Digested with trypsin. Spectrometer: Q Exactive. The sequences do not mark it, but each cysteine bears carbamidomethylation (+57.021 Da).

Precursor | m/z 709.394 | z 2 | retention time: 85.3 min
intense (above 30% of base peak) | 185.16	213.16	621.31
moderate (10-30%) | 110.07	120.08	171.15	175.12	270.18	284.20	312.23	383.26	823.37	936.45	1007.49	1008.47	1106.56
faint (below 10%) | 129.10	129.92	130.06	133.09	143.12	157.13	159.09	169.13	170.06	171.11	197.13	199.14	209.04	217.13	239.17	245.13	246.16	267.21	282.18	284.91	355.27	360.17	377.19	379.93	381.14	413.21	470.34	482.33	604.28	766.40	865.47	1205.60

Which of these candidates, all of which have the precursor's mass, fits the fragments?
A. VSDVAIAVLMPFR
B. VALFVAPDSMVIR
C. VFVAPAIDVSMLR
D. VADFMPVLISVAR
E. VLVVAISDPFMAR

Answer: E
Matching the b and y ions to the spectrum gives 1 for A, 3 for B, 1 for C, 3 for D and 11 for E.

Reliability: near certain
Identified fragments: 120.08: F immonium; 143.12: VA-28 internal; 171.11: VA internal; 171.15: VV-28 internal; 175.12: y1; 185.16: a2; 199.14: VV internal; 213.16: b2; 217.13: PF-28 internal; 245.13: PF internal; 246.16: y2; 270.18: VVA internal; 284.20: VAI internal; 312.23: b3; 360.17: y3-17; 377.19: y3; 383.26: LVVA internal; 482.33: b5; 604.28: y5-17; 621.31: y5; 823.37: y7; 936.45: y8; 1007.49: y9; 1106.56: y10